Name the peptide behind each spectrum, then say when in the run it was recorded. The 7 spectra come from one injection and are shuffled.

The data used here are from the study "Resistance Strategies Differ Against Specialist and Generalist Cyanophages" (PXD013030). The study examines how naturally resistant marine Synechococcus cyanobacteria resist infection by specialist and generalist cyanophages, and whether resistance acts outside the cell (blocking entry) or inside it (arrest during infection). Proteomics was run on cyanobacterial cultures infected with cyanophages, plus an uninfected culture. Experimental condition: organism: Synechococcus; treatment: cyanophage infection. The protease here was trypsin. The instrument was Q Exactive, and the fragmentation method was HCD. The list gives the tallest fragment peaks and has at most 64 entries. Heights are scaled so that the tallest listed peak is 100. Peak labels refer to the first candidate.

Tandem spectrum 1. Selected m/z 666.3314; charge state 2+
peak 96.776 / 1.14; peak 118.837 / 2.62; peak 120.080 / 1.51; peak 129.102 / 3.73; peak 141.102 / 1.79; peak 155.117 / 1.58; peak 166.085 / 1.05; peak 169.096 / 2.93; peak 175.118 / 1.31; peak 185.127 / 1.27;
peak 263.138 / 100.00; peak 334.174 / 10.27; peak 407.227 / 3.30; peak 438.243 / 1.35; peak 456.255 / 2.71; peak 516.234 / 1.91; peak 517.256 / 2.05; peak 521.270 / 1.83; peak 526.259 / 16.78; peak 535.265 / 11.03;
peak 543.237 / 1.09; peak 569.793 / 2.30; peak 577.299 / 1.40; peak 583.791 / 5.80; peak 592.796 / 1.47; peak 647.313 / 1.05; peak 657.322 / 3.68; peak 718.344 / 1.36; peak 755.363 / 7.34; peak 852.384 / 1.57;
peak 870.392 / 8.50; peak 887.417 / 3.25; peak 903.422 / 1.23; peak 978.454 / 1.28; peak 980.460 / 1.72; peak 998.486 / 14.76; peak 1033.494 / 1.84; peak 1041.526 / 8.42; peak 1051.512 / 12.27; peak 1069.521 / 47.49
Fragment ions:
120.080  immonium F
141.102  int(AP-CO)
166.085  y1
169.096  int(AP)
263.138  y2
334.174  y3
438.243  b4-H2O
456.255  b4
526.259  b10-H2O(2+)
535.265  b10(2+)
543.237  int(PSDDK)
577.299  y5
583.791  b11(2+)
657.322  prec-H2O(2+)
755.363  b7
852.384  b8-H2O
870.392  b8
998.486  b9
1041.526  a10
1051.512  b10-H2O
1069.521  b10
First choice: EAVRPSDDKAPF, 99%
Eluted at 95.2 min

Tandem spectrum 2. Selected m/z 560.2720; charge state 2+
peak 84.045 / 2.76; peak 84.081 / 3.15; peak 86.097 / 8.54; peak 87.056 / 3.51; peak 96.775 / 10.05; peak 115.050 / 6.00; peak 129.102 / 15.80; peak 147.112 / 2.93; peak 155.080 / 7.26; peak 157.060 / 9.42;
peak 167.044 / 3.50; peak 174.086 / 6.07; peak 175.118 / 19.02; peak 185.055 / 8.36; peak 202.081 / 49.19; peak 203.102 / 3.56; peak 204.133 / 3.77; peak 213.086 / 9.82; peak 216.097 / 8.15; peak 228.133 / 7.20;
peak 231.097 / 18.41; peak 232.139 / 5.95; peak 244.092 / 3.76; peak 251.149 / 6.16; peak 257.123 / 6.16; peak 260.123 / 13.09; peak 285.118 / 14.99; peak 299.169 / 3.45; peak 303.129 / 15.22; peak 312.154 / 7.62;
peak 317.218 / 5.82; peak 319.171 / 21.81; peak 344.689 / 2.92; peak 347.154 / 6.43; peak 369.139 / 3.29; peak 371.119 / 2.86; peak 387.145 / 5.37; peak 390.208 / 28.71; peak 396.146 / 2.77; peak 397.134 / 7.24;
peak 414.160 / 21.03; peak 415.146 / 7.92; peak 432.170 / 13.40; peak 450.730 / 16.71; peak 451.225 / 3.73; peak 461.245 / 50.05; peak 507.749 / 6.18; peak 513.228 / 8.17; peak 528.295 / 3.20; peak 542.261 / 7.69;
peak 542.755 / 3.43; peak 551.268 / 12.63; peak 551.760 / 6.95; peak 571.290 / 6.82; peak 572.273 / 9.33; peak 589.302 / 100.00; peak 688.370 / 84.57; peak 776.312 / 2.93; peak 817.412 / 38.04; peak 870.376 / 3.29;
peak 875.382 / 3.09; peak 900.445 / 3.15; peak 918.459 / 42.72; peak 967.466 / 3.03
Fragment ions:
84.045  immonium E-H2O
87.056  immonium N
174.086  a2
175.118  y1
185.055  b2-NH3
202.081  b2
203.102  int(TE-CO)
213.086  int(TE-H2O)
216.097  int(NT)
228.133  int(VQ)
231.097  int(TE)
232.139  y2
285.118  b3-H2O
299.169  int(VQA)
303.129  b3
319.171  y3
344.689  y7(2+)
390.208  y4
414.160  b4-H2O
415.146  b4-NH3
432.170  b4
450.730  y9-H2O(2+)
451.225  y9-NH3(2+)
461.245  y5
507.749  y10-H2O(2+)
513.228  b5-H2O
551.268  prec-H2O(2+)
551.760  prec-NH3(2+)
571.290  y6-H2O
572.273  y6-NH3
589.302  y6
688.370  y7
817.412  y8
900.445  y9-H2O
918.459  y9
First choice: SNTEVQAASGR, 99%
Eluted at 55.0 min

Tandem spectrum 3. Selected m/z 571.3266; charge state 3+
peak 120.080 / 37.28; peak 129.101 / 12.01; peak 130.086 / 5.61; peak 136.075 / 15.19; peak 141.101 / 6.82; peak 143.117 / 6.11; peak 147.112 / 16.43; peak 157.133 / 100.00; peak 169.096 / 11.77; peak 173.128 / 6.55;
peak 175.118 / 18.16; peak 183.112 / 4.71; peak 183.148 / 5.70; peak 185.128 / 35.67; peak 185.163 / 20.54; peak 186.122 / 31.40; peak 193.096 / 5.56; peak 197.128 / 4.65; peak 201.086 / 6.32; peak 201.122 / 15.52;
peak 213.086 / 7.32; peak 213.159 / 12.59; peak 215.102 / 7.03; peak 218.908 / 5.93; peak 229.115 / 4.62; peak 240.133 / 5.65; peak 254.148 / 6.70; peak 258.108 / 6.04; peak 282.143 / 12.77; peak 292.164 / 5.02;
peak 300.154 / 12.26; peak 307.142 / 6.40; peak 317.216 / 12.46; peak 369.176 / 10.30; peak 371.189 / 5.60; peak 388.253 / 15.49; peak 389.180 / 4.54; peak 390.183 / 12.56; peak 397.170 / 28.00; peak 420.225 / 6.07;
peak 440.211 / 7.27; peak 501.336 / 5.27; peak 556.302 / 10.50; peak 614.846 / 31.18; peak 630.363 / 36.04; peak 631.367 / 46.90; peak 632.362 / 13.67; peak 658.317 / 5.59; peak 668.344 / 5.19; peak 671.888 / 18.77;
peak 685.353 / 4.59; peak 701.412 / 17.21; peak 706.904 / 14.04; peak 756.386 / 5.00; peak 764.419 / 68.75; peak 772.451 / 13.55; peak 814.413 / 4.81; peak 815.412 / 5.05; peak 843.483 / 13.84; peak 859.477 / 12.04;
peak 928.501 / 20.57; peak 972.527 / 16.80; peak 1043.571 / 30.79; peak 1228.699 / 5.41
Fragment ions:
129.101  y1-H2O
130.086  y1-NH3
147.112  y1
157.133  a2
185.128  b2
201.086  int(AE)
201.122  int(LD-CO)
229.115  int(LD)
282.143  b3-H2O
300.154  b3
317.216  y3
371.189  b4
388.253  y4
501.336  y5
614.846  y12(2+)
701.412  y7
706.904  y14(2+)
764.419  y15(2+)
772.451  y8
843.483  y9
972.527  y10
1043.571  y11
First choice: ALDAIK[Carbamidomethyl]AEAAEAIAGLK, 90%
Eluted at 201.7 min

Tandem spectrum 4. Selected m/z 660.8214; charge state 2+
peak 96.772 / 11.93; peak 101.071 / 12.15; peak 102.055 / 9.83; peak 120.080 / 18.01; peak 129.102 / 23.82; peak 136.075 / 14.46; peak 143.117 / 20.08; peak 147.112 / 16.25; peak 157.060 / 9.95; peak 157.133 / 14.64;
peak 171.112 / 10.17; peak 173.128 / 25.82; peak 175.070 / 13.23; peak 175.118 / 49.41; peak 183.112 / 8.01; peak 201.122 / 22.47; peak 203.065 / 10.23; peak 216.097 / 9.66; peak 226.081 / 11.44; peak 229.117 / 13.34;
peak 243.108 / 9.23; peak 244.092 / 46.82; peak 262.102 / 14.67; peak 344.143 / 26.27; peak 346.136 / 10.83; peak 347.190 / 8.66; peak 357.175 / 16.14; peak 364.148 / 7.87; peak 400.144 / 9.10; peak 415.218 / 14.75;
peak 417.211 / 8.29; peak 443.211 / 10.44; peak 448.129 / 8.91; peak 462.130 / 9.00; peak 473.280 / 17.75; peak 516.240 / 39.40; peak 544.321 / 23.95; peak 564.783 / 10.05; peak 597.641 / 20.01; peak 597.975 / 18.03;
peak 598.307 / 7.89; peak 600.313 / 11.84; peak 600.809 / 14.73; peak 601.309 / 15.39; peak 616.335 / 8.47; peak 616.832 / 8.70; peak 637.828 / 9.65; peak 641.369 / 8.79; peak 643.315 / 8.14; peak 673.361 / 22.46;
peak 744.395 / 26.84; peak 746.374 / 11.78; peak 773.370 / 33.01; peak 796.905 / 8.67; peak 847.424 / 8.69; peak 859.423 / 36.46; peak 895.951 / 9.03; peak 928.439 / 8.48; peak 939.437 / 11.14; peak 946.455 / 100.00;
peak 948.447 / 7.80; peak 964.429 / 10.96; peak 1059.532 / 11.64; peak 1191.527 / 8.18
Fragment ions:
101.071  immonium Q
102.055  immonium E
157.060  b2-H2O
175.070  b2
175.118  y1
244.092  b3-H2O
262.102  b3
357.175  b4-H2O
473.280  y4
544.321  y5
564.783  y11-H2O(2+)
673.361  y6
744.395  y7
859.423  y8
928.439  y9-H2O
946.455  y9
1059.532  y10
First choice: SSSISDAEAGQIR, 99%
Eluted at 95.3 min

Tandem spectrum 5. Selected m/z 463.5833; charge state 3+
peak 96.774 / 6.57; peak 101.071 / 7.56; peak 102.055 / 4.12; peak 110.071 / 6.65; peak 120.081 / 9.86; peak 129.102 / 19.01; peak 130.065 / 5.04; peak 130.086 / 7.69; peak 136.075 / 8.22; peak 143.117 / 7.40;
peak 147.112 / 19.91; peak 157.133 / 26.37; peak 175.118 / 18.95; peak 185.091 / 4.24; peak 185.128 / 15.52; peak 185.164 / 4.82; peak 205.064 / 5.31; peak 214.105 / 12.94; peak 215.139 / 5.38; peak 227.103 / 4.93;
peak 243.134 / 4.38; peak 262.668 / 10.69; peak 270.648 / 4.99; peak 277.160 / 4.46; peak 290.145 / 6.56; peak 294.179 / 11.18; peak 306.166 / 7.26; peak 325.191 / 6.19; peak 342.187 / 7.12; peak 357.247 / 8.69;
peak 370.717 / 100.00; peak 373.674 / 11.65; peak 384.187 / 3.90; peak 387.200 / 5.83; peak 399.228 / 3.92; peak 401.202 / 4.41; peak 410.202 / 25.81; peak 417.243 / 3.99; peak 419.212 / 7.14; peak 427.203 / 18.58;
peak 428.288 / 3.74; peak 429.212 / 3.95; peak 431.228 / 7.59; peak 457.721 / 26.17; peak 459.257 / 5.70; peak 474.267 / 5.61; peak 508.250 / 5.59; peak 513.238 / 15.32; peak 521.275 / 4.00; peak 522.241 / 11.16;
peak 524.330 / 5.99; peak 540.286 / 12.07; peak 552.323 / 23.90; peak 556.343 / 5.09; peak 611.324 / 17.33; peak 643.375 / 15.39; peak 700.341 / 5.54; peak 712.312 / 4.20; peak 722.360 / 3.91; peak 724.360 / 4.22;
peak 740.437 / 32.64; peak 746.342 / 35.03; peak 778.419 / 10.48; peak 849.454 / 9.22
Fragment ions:
102.055  immonium E
110.071  immonium H
175.118  y1
214.105  y3(2+)
270.648  y4(2+)
290.145  y2
306.166  y5(2+)
325.191  b6(2+)
342.187  b3
419.212  y7(2+)
427.203  y3
524.330  a5
540.286  y4
552.323  b5
611.324  y5
722.360  y6-H2O
778.419  b7
849.454  b8
First choice: ANRPLPEALHDR, 99%
Eluted at 78.2 min

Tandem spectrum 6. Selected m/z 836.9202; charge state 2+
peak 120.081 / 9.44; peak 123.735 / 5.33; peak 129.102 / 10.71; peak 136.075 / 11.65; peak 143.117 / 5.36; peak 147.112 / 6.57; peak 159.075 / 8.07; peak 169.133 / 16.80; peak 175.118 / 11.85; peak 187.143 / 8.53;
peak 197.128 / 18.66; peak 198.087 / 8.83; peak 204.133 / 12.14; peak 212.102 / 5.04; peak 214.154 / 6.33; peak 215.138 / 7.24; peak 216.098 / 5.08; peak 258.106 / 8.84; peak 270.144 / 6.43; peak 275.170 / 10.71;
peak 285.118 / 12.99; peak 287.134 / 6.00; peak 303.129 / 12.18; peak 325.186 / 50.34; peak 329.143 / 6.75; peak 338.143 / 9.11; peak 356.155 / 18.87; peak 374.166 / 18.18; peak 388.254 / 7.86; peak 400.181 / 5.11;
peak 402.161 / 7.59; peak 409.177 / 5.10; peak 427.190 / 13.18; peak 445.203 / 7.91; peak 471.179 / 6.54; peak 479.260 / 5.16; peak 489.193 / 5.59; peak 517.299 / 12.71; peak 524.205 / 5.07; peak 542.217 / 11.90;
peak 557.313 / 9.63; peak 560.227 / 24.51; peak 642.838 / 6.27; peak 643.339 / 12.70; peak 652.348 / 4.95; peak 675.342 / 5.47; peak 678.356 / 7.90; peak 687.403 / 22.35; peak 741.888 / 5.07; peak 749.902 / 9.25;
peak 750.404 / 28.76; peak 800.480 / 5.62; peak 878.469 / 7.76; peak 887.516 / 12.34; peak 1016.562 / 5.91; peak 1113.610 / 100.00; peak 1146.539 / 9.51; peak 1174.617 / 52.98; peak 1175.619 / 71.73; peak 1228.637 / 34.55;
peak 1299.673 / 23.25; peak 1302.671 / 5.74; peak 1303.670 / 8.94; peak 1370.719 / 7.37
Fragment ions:
129.102  y1-H2O
147.112  y1
159.075  b2
198.087  b3-H2O
204.133  y2
216.098  b3
258.106  int(AAD)
275.170  y3
285.118  b4-H2O
287.134  int(GSAA)
303.129  b4
356.155  b5-H2O
374.166  b5
388.254  y4
427.190  b6-H2O
445.203  b6
517.299  y5
542.217  b7-H2O
557.313  y11(2+)
560.227  b7
687.403  y7
800.480  y8
887.516  y9
1016.562  y10
1113.610  y11
1228.637  y12
1299.673  y13
1370.719  y14
First choice: ASGSAADPESIGIELAGK, 99%
Eluted at 162.8 min

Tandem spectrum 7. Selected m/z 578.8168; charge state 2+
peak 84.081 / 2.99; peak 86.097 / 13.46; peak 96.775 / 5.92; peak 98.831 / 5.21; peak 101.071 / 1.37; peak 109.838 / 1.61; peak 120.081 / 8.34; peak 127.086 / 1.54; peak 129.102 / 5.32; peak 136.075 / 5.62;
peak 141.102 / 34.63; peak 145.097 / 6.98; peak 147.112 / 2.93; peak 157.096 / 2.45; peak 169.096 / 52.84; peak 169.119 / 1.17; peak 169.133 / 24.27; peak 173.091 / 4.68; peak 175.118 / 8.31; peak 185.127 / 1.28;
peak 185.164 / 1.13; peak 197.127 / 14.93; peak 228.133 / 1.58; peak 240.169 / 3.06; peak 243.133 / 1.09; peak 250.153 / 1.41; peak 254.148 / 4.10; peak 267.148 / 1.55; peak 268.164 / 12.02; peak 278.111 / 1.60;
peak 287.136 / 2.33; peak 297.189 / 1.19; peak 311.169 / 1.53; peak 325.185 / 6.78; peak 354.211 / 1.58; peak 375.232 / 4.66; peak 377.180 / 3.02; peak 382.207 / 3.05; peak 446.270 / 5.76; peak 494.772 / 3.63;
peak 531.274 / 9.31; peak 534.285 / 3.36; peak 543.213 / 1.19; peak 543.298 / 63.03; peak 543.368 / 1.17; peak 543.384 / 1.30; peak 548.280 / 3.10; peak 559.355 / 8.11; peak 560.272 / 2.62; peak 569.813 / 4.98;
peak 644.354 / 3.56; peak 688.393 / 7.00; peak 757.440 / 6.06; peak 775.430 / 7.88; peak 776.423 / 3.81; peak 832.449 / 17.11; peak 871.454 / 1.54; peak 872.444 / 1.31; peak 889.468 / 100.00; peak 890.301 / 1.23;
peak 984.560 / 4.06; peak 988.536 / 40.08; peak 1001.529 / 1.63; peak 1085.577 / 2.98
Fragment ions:
86.097  immonium L/I
129.102  int(VG-CO)
141.102  a2
157.096  int(VG)
169.096  b2
169.133  int(PV-CO)
175.118  y1
185.127  int(LA)
197.127  int(PV)
240.169  a3
243.133  int(EL)
250.153  b3-H2O
254.148  int(PVG)
268.164  b3
297.189  a4
311.169  int(PVGG)
325.185  b4
354.211  a5
375.232  y3
382.207  b5
446.270  y4
494.772  y10(2+)
543.298  y11(2+)
559.355  y5
569.813  prec-H2O(2+)
688.393  y6
775.430  y7
832.449  y8
871.454  y9-H2O
872.444  y9-NH3
889.468  y9
988.536  y10
First choice: APVGGSELASLR, 99%
Eluted at 125.9 min